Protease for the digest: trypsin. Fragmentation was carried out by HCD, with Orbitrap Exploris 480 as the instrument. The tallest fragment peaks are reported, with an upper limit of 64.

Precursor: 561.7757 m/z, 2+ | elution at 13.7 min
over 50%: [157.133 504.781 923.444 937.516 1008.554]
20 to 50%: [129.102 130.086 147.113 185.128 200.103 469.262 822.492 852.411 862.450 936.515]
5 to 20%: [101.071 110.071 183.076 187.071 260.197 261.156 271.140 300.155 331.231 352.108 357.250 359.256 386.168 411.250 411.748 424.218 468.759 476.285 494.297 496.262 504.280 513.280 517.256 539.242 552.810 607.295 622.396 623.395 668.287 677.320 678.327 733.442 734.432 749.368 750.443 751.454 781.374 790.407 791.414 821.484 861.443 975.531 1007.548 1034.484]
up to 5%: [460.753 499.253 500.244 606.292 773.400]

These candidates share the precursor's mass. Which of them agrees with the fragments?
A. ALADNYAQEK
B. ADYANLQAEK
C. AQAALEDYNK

The answer is C, AQAALEDYNK.

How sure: 0.99
Peak labels: 147.11 y1; 261.16 y2; 424.22 y3; 539.24 y4; 668.29 y5; 781.37 y6; 852.41 y7; 923.44 y8; 200.10 b2; 271.14 b3; 129.10 y1-H2O; 130.09 y1-NH3; 1034.48 y9-NH3; 183.08 b2-NH3; 101.07 imm. Q
Likely also present: IADAQKYALK/2 at m/z 560.82, with 185.13 b2; 260.20 y2; 300.16 b3; 331.23 y3; 494.30 y4; 499.25 b5; 622.40 y5; 790.41 b7; 821.48 y7; 861.44 b8; 936.52 y8; 1007.55 y9